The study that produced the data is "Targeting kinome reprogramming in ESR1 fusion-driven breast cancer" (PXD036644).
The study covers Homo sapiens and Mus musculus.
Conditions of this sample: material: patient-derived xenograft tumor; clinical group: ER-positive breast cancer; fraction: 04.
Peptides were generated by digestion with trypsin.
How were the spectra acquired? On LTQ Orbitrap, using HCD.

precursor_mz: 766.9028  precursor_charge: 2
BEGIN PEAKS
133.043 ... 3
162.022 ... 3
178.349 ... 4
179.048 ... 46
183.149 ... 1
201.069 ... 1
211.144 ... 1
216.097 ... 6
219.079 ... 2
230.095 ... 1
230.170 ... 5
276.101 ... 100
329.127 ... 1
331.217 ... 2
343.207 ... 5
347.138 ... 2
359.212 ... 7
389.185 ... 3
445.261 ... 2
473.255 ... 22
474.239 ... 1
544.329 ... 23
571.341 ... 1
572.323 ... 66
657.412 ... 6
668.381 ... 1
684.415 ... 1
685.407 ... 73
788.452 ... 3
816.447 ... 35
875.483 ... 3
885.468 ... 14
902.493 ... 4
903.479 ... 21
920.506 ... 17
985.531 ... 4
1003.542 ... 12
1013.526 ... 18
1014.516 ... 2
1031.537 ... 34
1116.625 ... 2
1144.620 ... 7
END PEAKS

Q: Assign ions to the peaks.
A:
179.048 y1
276.101 y2
389.185 y3
359.212 b1
473.255 b2
572.323 b3
685.407 b4
816.447 b5
903.479 b6
1031.537 b7
1144.620 b8
668.381 b4-NH3
885.468 b6-H2O
1013.526 b7-H2O
1014.516 b7-NH3
331.217 a1
445.261 a2
544.329 a3
657.412 a4
788.452 a5
875.483 a6
1003.542 a7
1116.625 a8
183.149 int(LP-CO)
201.069 int(MS-H2O)
211.144 int(LP)
216.097 int(SQ)
219.079 int(MS)
329.127 int(MSQ-H2O)
347.138 int(MSQ)
133.043 immonium C(cam)
230.170 tag ion

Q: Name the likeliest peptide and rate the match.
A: [TMT6plex]-ENVIMSQILPC[Carbamidomethyl]
Reliability: confident, 99%

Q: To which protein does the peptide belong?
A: Serine/threonine-protein phosphatase 2A 65 kDa regulatory subunit A alpha isoform (PPP2R1A, P30153, Homo sapiens), residues 319 to 329.

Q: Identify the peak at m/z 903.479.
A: The peak at m/z 903.479 belongs to b6, i.e. the first 6 residues (ENVIMS), charge 1+.

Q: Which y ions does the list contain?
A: y1, y2 and y3.

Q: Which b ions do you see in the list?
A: b1, b2, b3, b4, b5, b6, b7 and b8.